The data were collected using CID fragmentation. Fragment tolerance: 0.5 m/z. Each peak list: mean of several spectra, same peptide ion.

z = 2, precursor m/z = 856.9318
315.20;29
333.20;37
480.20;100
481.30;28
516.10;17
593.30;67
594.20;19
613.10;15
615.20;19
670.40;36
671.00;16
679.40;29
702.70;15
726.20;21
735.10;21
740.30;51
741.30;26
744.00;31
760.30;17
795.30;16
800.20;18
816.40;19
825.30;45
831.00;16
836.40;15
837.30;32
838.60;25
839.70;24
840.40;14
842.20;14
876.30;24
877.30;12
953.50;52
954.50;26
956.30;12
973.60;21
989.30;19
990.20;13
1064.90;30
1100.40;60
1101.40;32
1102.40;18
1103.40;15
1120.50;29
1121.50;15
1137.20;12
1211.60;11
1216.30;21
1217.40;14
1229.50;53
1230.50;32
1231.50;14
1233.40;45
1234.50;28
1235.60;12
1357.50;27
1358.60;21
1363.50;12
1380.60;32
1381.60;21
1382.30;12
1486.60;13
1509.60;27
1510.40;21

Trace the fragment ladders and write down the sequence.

A neutral mass of 1711.849 Da follows from the precursor at m/z 856.9318 with charge 2+.

Stepping through the y ions from the C-terminus, beginning from water plus a proton (19.018):
y ion 333.20: +314.18 = a gap that could be K/Q + W
y ion 480.20: +147.00 = F
y ion 593.30: +113.10 = L/I
y ion 740.30: +147.00 = F
y ion 953.50: +213.20 = a gap that could be G + R, or N + V
y ion 1100.40: +146.90 = a gap consistent with F, or M(+15.99)
y ion 1229.50: +129.10 = E
y ion 1357.50: +128.00 = K/Q
y ion 1486.60: +129.10 = E
The last y ion falls 226.26 short of MH+, which corresponds to a gap that could be E + P, or L/I + L/I

The b series is read from the N-terminus and starts from a proton (1.007):
b ion 613.10: +612.09 = residues left unassigned
b ion 760.30: +147.20 = a gap consistent with F, or M(+15.99)
b ion 1120.50: +360.20 = residues left unassigned
b ion 1233.40: +112.90 = L/I
b ion 1380.60: +147.20 = F
b ion 1509.60: +129.00 = E
Whole peptide (MH+, less water) minus the last b ion: 185.25 = a gap that could be A + N, or G + K/Q

So far the sequence reads [226.26 Da]E(K/Q)E[147.20 Da][213.20 Da]FLFE[185.25 Da], with masses in place of the unread parts. L stands for leucine or isoleucine, which have the same mass.

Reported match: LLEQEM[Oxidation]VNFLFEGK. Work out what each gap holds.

226.26 = LL (calculated 226.168)
147.20 = M[Oxidation] (calculated 147.035)
213.20 = VN (calculated 213.111)
185.25 = GK (calculated 185.116)
Whole peptide: calculated 1711.849 Da, measured 1711.849.

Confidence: 99%
Peaks accounted for:
480.20: y4
593.30: y5
1100.40: y9
1229.50: y10
953.50: y8
740.30: y6
1233.40: b10
333.20: y3
1101.40: y9 M+1
1380.60: b11
1230.50: y10 M+1
744.00: y12++
679.40: y11++
1120.50: b9
1234.50: b10 M+1
481.30: y4 M+1
1357.50: y11
1509.60: b12
954.50: y8 M+1
741.30: y6 M+1
1510.40: b12 M+1
1358.60: y11 M+1
1381.60: b11 M+1
594.20: y5 M+1
615.20: y10++
760.30: b6
836.40: y7-H2O
613.10: b5
1121.50: b9 M+1
842.20: b7-NH3
1486.60: y12
1363.50: b11-NH3
956.30: b8-NH3